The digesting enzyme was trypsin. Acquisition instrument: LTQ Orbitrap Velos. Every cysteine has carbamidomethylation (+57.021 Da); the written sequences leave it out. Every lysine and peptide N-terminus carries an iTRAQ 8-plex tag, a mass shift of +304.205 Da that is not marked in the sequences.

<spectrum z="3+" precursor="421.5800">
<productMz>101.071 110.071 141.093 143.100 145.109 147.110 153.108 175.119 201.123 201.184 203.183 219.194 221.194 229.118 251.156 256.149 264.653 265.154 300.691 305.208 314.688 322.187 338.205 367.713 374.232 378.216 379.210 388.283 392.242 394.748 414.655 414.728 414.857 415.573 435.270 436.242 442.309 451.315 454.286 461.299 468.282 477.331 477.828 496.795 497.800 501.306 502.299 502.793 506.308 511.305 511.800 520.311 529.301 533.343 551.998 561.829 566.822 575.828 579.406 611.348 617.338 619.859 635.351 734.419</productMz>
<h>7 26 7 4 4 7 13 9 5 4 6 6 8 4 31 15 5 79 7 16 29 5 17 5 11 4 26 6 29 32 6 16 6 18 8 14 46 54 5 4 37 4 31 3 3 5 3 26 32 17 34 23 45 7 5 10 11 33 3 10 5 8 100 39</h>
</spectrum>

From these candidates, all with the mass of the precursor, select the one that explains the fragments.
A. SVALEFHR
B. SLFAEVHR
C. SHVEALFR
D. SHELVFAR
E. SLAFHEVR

C; SHVEALFR. For the b and y ions, the match counts are 3 for A, 3 for B, 14 for C, 7 for D and 3 for E.

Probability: 90%
Marked peaks: [(175.12, "y1"), (322.19, "y2"), (435.27, "y3"), (506.31, "y4"), (635.35, "y5"), (734.42, "y6"), (367.71, "y6++"), (436.24, "y7++"), (392.24, "b1"), (529.30, "b2"), (265.15, "b2++"), (314.69, "b3++"), (379.21, "b4++"), (414.73, "b5++"), (617.34, "y5-H2O"), (256.15, "b2-H2O++"), (501.31, "a2"), (415.57, "parent-H2O+++"), (201.12, "int(VE-CO)"), (229.12, "int(VE)"), (110.07, "imm. H")]